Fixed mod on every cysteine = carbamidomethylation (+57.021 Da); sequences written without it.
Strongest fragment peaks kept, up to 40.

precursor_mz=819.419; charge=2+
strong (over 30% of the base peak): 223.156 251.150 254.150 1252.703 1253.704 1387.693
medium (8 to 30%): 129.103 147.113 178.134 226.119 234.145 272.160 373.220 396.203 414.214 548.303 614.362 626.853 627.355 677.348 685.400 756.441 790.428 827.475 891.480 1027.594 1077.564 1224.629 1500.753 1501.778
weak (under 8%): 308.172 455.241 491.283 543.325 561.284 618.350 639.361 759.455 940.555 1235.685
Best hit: HIYFWTLEGGSLSK - almost certain, 99%
Monoisotopic mass: 1636.8249 Da
Bonds covered: 10 of 13
Protein: Echinoderm microtubule-associated protein-like 2 (EML2, O95834)
Location: 228-241
Observed mass: 1636.823 Da
Residues the ladder does not order: H1-I2, G10-L12
Peak assignments: y1 147.113 | y2 234.145 | y5 491.283 | y6 548.303 | y7 677.348 | y8 790.428 | y9 891.480 | y10 1077.564 | y11 1224.629 | y12 1387.693 | b2 251.150 | b3 414.214 | b4 561.284 | y1-H2O 129.103 | b3-H2O 396.203 | a2 223.156
Apparently also in the isolation window: ASLLPQSLAAAAAVPTR [z=2] - b3 272.160 | y3 373.220 | y5 543.325 | y6 614.362 | y7 685.400 | y8 756.441 | y9 827.475 | y10 940.555 | y11 1027.594 | y13 1252.703

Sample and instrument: The material is from Homo sapiens. Conditions of this sample: run type: fraction series; strain: Hep3B; material: cells; health: hepatocellular carcinoma; method: Q Exactive, data-dependent LC-MS/MS; fraction: fraction 16. Fragmentation | HCD.